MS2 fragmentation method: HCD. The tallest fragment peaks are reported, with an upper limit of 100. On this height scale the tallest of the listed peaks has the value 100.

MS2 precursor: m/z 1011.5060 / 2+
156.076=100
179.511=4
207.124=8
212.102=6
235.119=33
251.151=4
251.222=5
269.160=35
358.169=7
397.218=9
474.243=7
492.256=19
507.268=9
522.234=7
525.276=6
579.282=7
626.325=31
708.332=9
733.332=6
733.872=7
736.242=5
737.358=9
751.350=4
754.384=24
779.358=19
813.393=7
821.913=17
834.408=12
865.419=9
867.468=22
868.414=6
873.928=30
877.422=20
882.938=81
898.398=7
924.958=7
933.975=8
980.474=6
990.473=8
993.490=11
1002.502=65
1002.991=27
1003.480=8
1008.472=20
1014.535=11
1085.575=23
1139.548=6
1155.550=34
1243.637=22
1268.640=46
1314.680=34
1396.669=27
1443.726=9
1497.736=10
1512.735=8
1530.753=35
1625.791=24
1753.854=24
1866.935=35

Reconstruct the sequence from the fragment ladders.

Precursor m/z = 1011.5060, charge = 2+, neutral mass = 2020.997 Da.

y ions, from the C-terminus, starting at water plus a proton (19.018):
y1 156.076: +137.058 = H
y2 269.160: +113.084 = L/I
y3 397.218: +128.058 = Q
y4 525.276: +128.058 = Q
y5 626.325: +101.049 = T
y6 754.384: +128.059 = Q
y7 867.468: +113.084 = L/I
y8 1014.535: +147.067 = F
y9 1085.575: +71.040 = A
y11 1243.637: +158.062 = a gap consistent with A + S, or G + T
y12 1314.680: +71.043 = A
y13 1443.726: +129.046 = E
y14 1530.753: +87.027 = S
What remains between the final y ion and the whole peptide (MH+)? 491.25 = a gap of unknown composition

From a start of one proton (1.007), the b ions read from the N-terminal end:
b 492.256: +491.249 = a gap of unknown composition
b 579.282: +87.026 = S
b 708.332: +129.050 = E
b 779.358: +71.026 = A
b 1008.472: +229.114 = a gap consistent with Q + T
b 1155.550: +147.078 = F
b 1268.640: +113.090 = L/I
b 1497.736: +229.096 = a gap consistent with Q + T
b 1625.791: +128.055 = Q
b 1753.854: +128.063 = Q
b 1866.935: +113.081 = L/I
Last b ion to whole peptide (MH+, less water): 137.06 = H

Together the steps give [491.249]SEA[158.062]AFLQTQQLH, with each open stretch written as its mass. L stands for leucine or isoleucine, which have the same mass.

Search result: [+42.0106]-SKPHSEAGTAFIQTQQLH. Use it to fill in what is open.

The gap of 491.249 is [+42.0106]-SKPH, calculated 491.249.
The gap of 158.062 is GT, calculated 158.069.
Total: 2020.997 Da calculated, 2020.997 Da from the precursor.

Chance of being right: 99%
Identified fragments: [(156.076, "y1"), (269.160, "y2"), (397.218, "y3"), (525.276, "y4"), (626.325, "y5"), (754.384, "y6"), (867.468, "y7"), (1014.535, "y8"), (1085.575, "y9"), (1243.637, "y11"), (1314.680, "y12"), (1443.726, "y13"), (1530.753, "y14"), (834.408, "y15^2"), (882.938, "y16^2"), (492.256, "b4"), (579.282, "b5"), (708.332, "b6"), (779.358, "b7"), (1008.472, "b10"), (1155.550, "b11"), (1268.640, "b12"), (1396.669, "b13"), (1497.736, "b14"), (1625.791, "b15"), (813.393, "b15^2"), (1753.854, "b16"), (877.422, "b16^2"), (1866.935, "b17"), (933.975, "b17^2"), (251.151, "y2-H2O"), (507.268, "y4-H2O"), (737.358, "y6-NH3"), (1512.735, "y14-H2O"), (873.928, "y16-H2O^2"), (474.243, "b4-H2O"), (990.473, "b10-H2O"), (868.414, "b16-H2O^2"), (924.958, "b17-H2O^2"), (980.474, "a10"), (1002.502, "precursor-H2O^2"), (1002.991, "precursor-NH3^2"), (207.124, "internal PH-CO"), (235.119, "internal PH"), (358.169, "internal QTQ"), (522.234, "internal PHSEA")]